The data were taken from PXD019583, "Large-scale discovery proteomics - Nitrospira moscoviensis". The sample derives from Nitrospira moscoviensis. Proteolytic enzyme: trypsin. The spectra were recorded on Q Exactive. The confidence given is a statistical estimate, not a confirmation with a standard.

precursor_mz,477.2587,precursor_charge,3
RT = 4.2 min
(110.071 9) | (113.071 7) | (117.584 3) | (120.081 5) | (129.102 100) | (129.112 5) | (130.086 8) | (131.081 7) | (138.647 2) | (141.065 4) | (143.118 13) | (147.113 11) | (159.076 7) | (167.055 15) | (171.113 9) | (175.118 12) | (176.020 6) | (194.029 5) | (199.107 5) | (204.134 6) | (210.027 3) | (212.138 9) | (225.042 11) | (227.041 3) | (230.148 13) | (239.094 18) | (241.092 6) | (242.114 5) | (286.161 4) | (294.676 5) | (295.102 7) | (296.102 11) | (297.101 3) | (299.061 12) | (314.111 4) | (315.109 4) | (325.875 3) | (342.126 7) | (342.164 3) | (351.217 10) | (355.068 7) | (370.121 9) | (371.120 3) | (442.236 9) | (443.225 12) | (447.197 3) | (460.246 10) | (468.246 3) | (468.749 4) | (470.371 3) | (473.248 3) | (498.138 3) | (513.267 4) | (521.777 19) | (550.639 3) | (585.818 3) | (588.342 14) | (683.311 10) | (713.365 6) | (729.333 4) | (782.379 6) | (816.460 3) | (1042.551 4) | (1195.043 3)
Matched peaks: 147.113 = y1, 204.134 = y2, 460.246 = y4, 588.342 = y5, 294.676 = y5^2+, 351.217 = y6^2+, 816.460 = y7, 473.248 = y8^2+, 1042.551 = y9, 521.777 = y9^2+, 585.818 = y10^2+, 159.076 = b2, 729.333 = b7, 129.102 = y1-18, 130.086 = y1-17, 442.236 = y4-18, 443.225 = y4-17, 286.161 = y5-17^2+, 513.267 = y9-17^2+, 141.065 = b2-18, 242.114 = b3-18, 468.246 = b5-17, 131.081 = a2, 342.126 = int. PED
Peptide: GTTKPEDLKQQGK, 99%
Mods: none; Molecular formula: C60H104N18O22; Monoisotopic mass: 1428.7573 Da; Precursor mass error: -2.1 ppm; Explained intensity: 50%; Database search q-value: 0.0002; Protein's organism: Nitrospira moscoviensis; Measured neutral mass: 1428.754 Da; Order taken from the database: G1-T2